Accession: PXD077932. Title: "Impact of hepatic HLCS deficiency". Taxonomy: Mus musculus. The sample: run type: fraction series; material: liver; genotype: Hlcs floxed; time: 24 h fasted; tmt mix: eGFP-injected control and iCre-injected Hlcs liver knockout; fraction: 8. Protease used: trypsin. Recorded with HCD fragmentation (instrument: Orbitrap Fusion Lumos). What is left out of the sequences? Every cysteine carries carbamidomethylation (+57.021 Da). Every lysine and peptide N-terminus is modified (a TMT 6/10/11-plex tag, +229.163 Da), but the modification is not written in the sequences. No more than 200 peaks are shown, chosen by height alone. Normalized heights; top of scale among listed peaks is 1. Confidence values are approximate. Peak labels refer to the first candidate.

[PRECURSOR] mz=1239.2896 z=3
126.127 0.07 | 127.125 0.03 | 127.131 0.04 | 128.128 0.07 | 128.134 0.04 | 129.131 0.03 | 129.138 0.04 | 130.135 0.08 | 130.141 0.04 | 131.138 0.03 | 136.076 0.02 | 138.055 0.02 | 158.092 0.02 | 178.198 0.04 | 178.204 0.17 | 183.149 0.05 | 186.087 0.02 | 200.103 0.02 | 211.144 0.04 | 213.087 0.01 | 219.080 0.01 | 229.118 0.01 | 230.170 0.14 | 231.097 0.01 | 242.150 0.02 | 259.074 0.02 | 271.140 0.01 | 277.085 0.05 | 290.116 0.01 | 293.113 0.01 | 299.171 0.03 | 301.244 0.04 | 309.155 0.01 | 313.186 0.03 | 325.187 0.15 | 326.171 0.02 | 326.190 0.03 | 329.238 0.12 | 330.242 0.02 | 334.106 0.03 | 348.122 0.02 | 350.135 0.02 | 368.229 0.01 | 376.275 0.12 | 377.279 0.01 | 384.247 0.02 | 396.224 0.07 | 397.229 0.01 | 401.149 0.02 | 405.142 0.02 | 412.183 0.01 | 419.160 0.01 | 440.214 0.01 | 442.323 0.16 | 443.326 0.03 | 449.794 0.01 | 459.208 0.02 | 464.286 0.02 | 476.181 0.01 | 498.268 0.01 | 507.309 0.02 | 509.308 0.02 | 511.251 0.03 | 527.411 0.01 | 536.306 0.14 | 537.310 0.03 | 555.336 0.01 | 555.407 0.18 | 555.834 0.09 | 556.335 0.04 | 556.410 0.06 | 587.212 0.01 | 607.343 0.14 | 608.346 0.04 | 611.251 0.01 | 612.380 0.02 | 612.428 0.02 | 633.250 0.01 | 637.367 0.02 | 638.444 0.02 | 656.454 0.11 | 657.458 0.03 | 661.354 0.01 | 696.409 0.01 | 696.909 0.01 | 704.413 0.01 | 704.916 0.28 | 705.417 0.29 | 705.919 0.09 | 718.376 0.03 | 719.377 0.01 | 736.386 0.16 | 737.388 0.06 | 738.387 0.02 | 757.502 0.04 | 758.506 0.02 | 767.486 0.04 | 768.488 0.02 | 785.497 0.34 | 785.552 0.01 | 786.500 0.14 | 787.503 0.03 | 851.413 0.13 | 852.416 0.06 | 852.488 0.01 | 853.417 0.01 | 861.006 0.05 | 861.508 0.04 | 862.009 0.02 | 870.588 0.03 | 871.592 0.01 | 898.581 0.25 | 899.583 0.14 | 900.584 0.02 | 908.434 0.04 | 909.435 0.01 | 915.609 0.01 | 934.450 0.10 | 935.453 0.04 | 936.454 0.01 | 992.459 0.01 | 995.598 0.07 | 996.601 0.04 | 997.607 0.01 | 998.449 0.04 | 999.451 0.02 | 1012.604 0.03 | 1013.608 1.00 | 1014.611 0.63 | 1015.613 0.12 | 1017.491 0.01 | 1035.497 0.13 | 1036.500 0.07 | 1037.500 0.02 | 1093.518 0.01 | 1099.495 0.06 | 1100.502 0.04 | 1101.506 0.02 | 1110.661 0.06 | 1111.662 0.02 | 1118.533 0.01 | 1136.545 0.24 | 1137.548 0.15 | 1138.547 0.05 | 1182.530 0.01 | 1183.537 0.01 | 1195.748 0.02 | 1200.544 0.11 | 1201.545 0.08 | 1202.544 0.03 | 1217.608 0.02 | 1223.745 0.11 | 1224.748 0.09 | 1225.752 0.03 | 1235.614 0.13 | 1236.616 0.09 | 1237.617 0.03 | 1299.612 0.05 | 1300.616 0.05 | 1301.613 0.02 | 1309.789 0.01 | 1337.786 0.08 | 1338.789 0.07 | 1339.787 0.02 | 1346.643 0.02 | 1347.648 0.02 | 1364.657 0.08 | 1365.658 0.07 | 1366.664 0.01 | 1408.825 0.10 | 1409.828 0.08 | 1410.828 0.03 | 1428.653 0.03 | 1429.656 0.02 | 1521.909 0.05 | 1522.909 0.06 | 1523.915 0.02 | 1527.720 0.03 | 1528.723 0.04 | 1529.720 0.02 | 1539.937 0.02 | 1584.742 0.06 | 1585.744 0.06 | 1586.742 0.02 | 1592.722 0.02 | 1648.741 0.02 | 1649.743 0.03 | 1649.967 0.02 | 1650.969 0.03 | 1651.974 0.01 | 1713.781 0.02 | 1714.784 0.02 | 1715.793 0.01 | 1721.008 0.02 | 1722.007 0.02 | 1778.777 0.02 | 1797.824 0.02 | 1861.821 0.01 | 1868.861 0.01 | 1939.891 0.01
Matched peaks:
376.275,y1
536.306,y2
607.343,y3
736.386,y4
851.413,y5
998.449,y6
1099.495,y7
1200.544,y8
1299.612,y9
1428.653,y10
1648.741,y12
329.238,b1
442.323,b2
555.407,b3
656.454,b4
785.497,b5
898.581,b6
1013.608,b7
1110.661,b8
1223.745,b9
1337.786,b10
1408.825,b11
1521.909,b12
1649.967,b13
1721.008,b14
718.376,y4-H2O
934.450,y6-CH4SO
1035.497,y7-CH4SO
1136.545,y8-CH4SO
1182.530,y8-H2O
1235.614,y9-CH4SO
1364.657,y10-CH4SO
1527.720,y11-CH4SO
1584.742,y12-CH4SO
1713.781,y13-CH4SO
638.444,b4-H2O
767.486,b5-H2O
995.598,b7-H2O
301.244,a1
527.411,a3
757.502,a5
870.588,a6
1195.748,a9
1309.789,a10
158.092,int NA-CO
183.149,int PI-CO
186.087,int NA
200.103,int QA
211.144,int PI
213.087,int DP
219.080,int AM(+15.99)
229.118,int ID
231.097,int TE
242.150,int LQ
259.074,int M(+15.99)E-H2O
271.140,int QAA
277.085,int M(+15.99)E
290.116,int AAM(+15.99)
293.113,int YE
299.171,int INA
313.186,int ALQ
325.187,int PIN
326.171,int IDP
334.106,int M(+15.99)EG
348.122,int AM(+15.99)E
350.135,int EGY
396.224,int PINA
405.142,int AM(+15.99)EG
419.160,int AAM(+15.99)E
440.214,int DPIN
459.208,int TEID
509.308,int PINAL
637.367,int PINALQ
136.076,immonium Y
230.170,whole tag
126.127,reporter
127.125,reporter
127.131,reporter
128.128,reporter
128.134,reporter
129.131,reporter
129.138,reporter
130.135,reporter
130.141,reporter
131.138,reporter
326.190,int PIN M+1
330.242,b1 M+1
377.279,y1 M+1
397.229,int PINA M+1
443.326,b2 M+1
537.310,y2 M+1
556.410,b3 M+1
608.346,y3 M+1
657.458,b4 M+1
719.377,y4-H2O M+1
737.388,y4 M+1
738.387,y4 M+2
758.506,a5 M+1
768.488,b5-H2O M+1
786.500,b5 M+1
787.503,b5 M+2
852.416,y5 M+1
853.417,y5 M+2
871.592,a6 M+1
899.583,b6 M+1
900.584,b6 M+2
935.453,y6-CH4SO M+1
936.454,y6-CH4SO M+2
996.601,b7-H2O M+1
997.607,b7-H2O M+2
999.451,y6 M+1
1014.611,b7 M+1
1015.613,b7 M+2
1036.500,y7-CH4SO M+1
1037.500,y7-CH4SO M+2
1100.502,y7 M+1
1101.506,y7 M+2
1111.662,b8 M+1
1137.548,y8-CH4SO M+1
1138.547,y8-CH4SO M+2
1183.537,y8-H2O M+1
1201.545,y8 M+1
1202.544,y8 M+2
1224.748,b9 M+1
1225.752,b9 M+2
1236.616,y9-CH4SO M+1
1237.617,y9-CH4SO M+2
1300.616,y9 M+1
1301.613,y9 M+2
1338.789,b10 M+1
1339.787,b10 M+2
1365.658,y10-CH4SO M+1
1366.664,y10-CH4SO M+2
1409.828,b11 M+1
1410.828,b11 M+2
1429.656,y10 M+1
1522.909,b12 M+1
1523.915,b12 M+2
1528.723,y11-CH4SO M+1
1529.720,y11-CH4SO M+2
1585.744,y12-CH4SO M+1
1586.742,y12-CH4SO M+2
1649.743,y12 M+1
1650.969,b13 M+1
1651.974,b13 M+2
1714.784,y13-CH4SO M+1
1715.793,y13-CH4SO M+2
1722.007,b14 M+1
Match: VIITEIDPINALQAAM(+15.99)EGYEVTTM(+15.99)DEACK (99%)
Elemental formula: C154[13C]8H265N35[15N]2O55S3
Precursor mass error: +0.6 ppm
Share of listed intensity explained: 84%
Bonds covered: 25 of 28
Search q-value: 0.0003
Neutral mass: 3714.847 Da
Order not shown by the fragments: A15-E17, G18-Y19